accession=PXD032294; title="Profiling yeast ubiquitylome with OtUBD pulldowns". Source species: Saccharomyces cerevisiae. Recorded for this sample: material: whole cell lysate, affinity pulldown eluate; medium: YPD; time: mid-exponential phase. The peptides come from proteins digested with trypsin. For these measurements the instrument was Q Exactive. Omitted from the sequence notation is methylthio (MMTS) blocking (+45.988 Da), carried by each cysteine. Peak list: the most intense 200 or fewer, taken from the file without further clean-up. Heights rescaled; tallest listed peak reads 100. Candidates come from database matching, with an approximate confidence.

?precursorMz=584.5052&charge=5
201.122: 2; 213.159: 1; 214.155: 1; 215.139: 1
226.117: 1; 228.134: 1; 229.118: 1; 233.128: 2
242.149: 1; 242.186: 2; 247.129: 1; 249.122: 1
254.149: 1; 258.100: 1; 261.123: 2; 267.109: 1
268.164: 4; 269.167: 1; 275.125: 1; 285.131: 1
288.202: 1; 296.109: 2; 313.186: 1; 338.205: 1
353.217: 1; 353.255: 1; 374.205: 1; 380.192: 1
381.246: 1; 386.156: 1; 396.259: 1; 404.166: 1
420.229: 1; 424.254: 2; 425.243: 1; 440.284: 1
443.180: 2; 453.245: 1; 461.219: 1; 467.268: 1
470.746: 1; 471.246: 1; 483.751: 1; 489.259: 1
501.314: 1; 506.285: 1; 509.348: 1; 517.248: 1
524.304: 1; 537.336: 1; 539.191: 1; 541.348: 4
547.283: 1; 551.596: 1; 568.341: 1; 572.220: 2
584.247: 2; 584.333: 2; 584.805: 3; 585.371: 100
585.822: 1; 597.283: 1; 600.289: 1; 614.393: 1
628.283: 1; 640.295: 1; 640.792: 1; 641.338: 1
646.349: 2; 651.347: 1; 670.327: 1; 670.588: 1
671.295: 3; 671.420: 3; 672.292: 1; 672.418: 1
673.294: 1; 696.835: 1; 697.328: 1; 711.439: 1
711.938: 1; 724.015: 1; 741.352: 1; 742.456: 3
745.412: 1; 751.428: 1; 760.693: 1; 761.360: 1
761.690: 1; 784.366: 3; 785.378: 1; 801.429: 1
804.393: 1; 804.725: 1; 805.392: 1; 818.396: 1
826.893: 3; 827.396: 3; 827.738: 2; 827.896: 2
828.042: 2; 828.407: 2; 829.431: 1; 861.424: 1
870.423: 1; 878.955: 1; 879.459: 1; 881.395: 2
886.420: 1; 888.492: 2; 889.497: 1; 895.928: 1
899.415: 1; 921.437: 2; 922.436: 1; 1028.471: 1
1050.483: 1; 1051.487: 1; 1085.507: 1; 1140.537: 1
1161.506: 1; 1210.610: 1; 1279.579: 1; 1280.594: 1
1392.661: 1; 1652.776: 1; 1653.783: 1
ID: IKPVALQIEHHPYLTQEHLVEFCK
Posterior probability: 99%
Molecular formula: C134H208N34O35S2; Bonds covered: 12 of 23; Protein match: NADPH-dependent aldose reductase GRE3 (GRE3, P38715); Position in protein: 186-209; Species: Saccharomyces cerevisiae; Residues whose order the peaks leave open: I1-K2, P3-A5, L6-I8, E9-H10, P12-Y13, T15-E17, L19-V20, C23-K24
Labelled peaks: 268.164 = int. PVA | 827.396 = y13++ M+1 | 826.893 = y13++ | 784.366 = y6+ | 296.109 = y2+ | 921.437 = y7+ | 443.180 = y3+ | 827.896 = y13++ M+2 | 572.220 = y4+ | 242.186 = b2+ | 381.246 = int. PVAL | 1279.579 = y10+ | 509.348 = b5+ | 551.596 = y13+++ | 922.436 = y7+ M+1 | 396.259 = int. KPVA | 1028.471 = y16++ | 640.295 = y10++ | 1652.776 = y13+ | 380.192 = int. IEH | 461.219 = y7++ | 640.792 = y10++ M+1 | 696.835 = y11++ | 517.248 = int. IEHH | 1392.661 = y11+ | 386.156 = int. EHH-H2O | 313.186 = int. ALQ | 886.420 = y14-H2O++ | 1140.537 = y18-NH3++ | 1161.506 = y9-NH3+ | 374.205 = int. PYL | 597.283 = y14+++ | 269.167 = int. PVA M+1 | 404.166 = int. EHH